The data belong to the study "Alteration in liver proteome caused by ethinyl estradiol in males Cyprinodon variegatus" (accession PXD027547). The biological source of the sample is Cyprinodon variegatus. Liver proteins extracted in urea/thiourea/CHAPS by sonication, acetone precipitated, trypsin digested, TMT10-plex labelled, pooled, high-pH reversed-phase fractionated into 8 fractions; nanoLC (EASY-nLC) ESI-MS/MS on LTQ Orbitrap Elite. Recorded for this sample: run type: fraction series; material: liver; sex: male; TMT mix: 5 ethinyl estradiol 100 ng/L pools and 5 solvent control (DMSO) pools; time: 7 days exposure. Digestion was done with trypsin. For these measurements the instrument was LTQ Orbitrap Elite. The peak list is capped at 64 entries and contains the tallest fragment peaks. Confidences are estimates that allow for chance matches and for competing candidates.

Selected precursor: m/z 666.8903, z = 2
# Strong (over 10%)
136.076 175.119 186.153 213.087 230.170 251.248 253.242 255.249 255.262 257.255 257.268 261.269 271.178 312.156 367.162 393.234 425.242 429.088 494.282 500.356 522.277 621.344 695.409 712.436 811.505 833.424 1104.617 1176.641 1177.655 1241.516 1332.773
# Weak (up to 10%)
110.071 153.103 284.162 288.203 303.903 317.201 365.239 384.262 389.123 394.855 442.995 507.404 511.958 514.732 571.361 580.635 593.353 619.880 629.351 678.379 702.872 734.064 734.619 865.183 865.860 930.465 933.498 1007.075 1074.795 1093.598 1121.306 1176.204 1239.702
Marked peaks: 175.119 = y1, 288.203 = y2, 500.356 = y4, 712.436 = y6, 811.505 = y7, 393.234 = b1, 522.277 = b2, 621.344 = b3, 833.424 = b5, 271.178 = y2-NH3, 384.262 = y3-NH3, 695.409 = y6-NH3, 365.239 = a1, 494.282 = a2, 593.353 = a3, 1332.773 = p, 312.156 = internal-VPD, 425.242 = internal-PDVL, 136.076 = imm Y, 230.170 = tag ion
Top candidate: [TMT6plex]-YEVPDVLIR
Estimated probability: 0.99
Molecular formula: C59[13C]4H102N13[15N]O17
Calculated mass: 1331.7652 Da
Precursor error: +0.6 ppm
Explained intensity: 42%
Bonds covered: 6 of 8
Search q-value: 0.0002
Precursor neutral mass: 1331.766 Da
Residues the ladder does not order: P4-D5, V6-L7